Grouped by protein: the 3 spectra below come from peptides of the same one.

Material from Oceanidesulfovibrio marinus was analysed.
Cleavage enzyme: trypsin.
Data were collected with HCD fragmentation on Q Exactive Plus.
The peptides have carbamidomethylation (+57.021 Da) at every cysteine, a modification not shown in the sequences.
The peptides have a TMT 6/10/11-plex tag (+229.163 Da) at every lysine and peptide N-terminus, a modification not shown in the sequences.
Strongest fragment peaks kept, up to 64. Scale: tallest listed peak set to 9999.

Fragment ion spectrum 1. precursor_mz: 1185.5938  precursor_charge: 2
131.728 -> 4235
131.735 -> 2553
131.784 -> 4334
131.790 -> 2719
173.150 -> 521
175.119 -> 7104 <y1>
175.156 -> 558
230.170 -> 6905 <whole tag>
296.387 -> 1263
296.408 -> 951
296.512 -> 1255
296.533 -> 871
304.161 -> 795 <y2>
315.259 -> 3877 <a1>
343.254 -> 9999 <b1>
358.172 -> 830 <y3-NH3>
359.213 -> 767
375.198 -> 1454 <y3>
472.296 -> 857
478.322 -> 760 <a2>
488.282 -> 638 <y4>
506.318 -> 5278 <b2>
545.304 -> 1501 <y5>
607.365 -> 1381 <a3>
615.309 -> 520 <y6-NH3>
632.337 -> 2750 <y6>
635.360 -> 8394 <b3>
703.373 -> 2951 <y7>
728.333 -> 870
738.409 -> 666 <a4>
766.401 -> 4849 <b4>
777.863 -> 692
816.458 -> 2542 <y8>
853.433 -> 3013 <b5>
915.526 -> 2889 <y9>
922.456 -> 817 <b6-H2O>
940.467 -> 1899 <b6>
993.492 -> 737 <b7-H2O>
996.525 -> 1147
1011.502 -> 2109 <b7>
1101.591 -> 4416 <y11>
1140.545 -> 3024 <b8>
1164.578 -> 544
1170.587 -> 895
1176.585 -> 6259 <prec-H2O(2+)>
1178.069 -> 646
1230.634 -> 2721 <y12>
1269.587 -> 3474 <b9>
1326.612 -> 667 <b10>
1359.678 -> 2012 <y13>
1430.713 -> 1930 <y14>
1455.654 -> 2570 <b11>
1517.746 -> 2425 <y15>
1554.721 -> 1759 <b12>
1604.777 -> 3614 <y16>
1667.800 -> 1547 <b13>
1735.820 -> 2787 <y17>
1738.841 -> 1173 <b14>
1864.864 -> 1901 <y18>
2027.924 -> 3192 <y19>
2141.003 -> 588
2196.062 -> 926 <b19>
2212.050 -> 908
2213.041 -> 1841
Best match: LYEMSSAEEGEVLASGLAER
Est. probability: 0.99
Other contenders: none

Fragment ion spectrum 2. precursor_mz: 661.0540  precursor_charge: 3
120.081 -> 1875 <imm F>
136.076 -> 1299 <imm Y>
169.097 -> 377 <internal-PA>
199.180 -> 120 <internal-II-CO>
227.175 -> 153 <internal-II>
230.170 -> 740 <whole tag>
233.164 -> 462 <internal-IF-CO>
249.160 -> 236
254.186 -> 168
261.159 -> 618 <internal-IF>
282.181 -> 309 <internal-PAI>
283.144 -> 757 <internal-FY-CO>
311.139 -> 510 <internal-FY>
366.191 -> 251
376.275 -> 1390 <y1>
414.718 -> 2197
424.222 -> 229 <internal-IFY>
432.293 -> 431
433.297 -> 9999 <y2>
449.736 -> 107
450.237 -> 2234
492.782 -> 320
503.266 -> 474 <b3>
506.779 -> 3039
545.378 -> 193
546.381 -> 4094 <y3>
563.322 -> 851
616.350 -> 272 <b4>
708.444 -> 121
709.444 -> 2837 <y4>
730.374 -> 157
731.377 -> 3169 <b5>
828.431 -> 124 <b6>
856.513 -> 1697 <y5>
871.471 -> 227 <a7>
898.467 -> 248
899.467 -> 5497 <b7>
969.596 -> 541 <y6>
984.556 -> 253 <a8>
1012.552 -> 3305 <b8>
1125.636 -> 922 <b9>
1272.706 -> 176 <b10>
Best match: TGDIDPAIIFYLGK
Est. probability: 0.99
Other contenders: none

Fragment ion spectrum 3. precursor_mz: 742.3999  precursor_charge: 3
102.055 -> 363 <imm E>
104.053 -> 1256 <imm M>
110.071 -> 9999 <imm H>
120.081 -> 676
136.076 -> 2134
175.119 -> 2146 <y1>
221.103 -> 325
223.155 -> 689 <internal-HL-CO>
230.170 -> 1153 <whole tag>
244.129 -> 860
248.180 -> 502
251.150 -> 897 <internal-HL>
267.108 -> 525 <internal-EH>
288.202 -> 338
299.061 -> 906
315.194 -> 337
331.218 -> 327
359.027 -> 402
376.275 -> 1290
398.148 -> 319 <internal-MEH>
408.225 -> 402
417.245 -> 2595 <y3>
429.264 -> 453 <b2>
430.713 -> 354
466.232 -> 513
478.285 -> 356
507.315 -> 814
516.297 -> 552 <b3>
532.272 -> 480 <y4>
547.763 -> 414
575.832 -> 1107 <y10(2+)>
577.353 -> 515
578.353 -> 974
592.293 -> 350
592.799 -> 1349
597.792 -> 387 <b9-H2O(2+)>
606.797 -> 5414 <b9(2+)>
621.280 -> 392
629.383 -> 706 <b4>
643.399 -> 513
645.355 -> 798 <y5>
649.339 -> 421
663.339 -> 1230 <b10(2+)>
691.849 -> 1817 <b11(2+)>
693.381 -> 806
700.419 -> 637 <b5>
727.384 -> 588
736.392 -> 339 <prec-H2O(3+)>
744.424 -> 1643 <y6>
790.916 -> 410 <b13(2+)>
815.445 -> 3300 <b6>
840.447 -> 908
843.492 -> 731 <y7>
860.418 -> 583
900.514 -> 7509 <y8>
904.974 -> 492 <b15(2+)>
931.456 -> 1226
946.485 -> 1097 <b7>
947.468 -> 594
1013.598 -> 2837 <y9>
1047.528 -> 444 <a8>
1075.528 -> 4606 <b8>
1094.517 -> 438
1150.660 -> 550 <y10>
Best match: AQSLADMEHLGVVIDLER
Est. probability: 0.99
Other contenders: none

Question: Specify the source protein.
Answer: Acetate kinase (ackA, A0A6P1ZHA9).

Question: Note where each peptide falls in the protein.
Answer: LYEMSSAEEGEVLASGLAER (17-36), TGDIDPAIIFYLGK (249-262), AQSLADMEHLGVVIDLER (347-364).

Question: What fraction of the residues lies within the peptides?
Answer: The sequence coverage is 52 of 404 residues, equal to 13%.